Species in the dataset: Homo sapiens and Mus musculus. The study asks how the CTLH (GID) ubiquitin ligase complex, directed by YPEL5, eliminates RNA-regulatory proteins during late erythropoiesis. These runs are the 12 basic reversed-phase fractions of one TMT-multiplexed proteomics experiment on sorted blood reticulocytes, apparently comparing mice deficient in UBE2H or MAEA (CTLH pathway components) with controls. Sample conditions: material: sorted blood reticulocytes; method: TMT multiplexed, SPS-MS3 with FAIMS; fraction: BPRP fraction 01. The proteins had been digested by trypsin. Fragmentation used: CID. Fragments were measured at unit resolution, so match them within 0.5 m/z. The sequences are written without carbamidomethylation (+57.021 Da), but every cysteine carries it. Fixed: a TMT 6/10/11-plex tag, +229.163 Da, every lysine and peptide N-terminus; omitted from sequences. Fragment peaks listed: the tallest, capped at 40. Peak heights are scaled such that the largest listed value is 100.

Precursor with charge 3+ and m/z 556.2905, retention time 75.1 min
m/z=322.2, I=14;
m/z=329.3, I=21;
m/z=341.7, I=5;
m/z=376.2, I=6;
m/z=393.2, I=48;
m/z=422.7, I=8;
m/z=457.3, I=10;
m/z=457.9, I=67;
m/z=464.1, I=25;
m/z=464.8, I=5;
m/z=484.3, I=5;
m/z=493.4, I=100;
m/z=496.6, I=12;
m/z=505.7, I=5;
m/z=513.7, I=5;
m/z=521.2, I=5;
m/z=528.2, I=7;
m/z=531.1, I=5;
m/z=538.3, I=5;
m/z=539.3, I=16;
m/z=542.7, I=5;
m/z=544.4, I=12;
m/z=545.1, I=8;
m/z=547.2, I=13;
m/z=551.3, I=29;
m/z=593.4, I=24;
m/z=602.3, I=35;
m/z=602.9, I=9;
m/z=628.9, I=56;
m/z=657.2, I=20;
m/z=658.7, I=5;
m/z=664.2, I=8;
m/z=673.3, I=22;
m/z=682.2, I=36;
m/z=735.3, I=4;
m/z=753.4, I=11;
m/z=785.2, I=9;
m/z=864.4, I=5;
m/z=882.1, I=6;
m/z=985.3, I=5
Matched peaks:
322.2,y2 +FR
393.2,y3 +A
464.1,y4 +A
551.3,y5 +S
682.2,y6 +M
341.7,y6++
753.4,y7 +A
505.7,y9++ +QE
544.4,b2 +QW
657.2,b3 +L
785.2,b4 +Q
457.9,b5++ +E
985.3,b6 +A
493.4,b6++
602.3,b8++ +MS
673.3,b10++ +AA
376.2,y3-NH3
735.3,y7-H2O
864.4,y8-H2O
484.3,b6-H2O++
593.4,b8-H2O++
628.9,b9-H2O++
Best match: QWLQEAMSAAFR (99%)
Modifications: only the fixed ones | Chemical formula: C72[13C]4H116N19[15N]O20S | Matched intensity: 78% | Backbone bonds with an ion: 9 of 11